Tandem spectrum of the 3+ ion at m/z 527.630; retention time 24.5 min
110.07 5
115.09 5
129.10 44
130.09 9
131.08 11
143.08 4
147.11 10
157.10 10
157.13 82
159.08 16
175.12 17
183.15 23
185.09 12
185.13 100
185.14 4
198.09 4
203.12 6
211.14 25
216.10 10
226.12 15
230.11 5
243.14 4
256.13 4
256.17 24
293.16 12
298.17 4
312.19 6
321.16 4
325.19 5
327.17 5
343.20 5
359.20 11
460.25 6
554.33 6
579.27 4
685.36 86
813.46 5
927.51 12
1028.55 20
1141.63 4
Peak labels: 175.12 y1 +R, 359.20 y3 +PS, 460.25 y4 +T, 685.36 y6 +PQ, 813.46 y7 +K, 927.51 y8 +N, 1028.55 y9 +T, 1141.63 y10 +L, 185.13 b2 +LA, 256.17 b3 +A, 343.20 b4 +S, 325.19 b4-H2O, 157.13 a2, 115.09 int(AA-CO), 131.08 int(AS-CO), 143.08 int(AA), 157.10 int(SP-CO), 159.08 int(AS), 183.15 int(PL-CO), 185.09 int(SP), 198.09 int(TN-H2O), 211.14 int(PL), 216.10 int(TN), 226.12 int(PQ), 230.11 int(QT), 243.14 int(NK), 256.13 int(ASP), 298.17 int(SPL), 312.19 int(PLT), 327.17 int(PQT), 554.33 int(PLTNK)
Proposed peptide: LAASPLTNKPQTPSR
Match probability: 0.99
Formula: C68H117N21O22; Calculated monoisotopic mass: 1579.8682 Da; Explained intensity: 85%; Measured neutral mass: 1579.868 Da

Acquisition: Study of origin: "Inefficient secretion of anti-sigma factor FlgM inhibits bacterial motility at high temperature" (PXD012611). The material is from Escherichia coli. SLS lysis with heat and sonication, reduction, alkylation, trypsin digestion, C18 cleanup; pooled peptides split into 6 high-pH fractions for library; nanoLC C18 on Q Exactive Plus, DDA top10 for library, DIA 19 windows for samples. Digestion enzyme: trypsin.